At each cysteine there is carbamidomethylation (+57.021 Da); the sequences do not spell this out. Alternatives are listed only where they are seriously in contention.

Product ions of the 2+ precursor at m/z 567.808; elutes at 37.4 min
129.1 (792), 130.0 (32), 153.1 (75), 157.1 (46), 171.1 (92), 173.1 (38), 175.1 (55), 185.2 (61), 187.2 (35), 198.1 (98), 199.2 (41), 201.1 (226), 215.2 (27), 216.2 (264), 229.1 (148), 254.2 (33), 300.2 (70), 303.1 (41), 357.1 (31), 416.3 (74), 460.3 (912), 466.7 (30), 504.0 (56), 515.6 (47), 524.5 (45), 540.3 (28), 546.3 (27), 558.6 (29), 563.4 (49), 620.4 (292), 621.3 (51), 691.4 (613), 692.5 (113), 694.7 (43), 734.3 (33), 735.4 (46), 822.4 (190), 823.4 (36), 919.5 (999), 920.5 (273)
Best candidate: SKPMAGFIAGR
Confidence: 99%
Modifications: none
Molecular formula: C50H83N15O13S
Calculated monoisotopic mass: 1133.6015 Da
Matched intensity: 66%
Protein: Succinate--CoA ligase subunit alpha (sucD, A0ABU5LLZ6)
Measured neutral mass: 1133.601 Da
Assigned peaks: 175.1 is y1; 303.1 is y3; 563.4 is y5; 620.4 is y6; 691.4 is y7; 822.4 is y8; 919.5 is y9; 460.3 is y9^2+; 524.5 is y10^2+; 216.2 is b2; 157.1 is y1-H2O; 546.3 is y5-NH3; 198.1 is b2-H2O; 621.3 is y6 13C; 692.5 is y7 13C; 823.4 is y8 13C; 920.5 is y9 13C

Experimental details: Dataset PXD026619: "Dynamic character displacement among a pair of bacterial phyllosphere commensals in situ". The study's record names Rhizobium sp. Leaf68 and Sphingomonas sp. Leaf257. The digesting enzyme was trypsin. For these measurements the instrument was Orbitrap Fusion and fragmentation was done by HCD. Fragment tolerance: 0.5 m/z.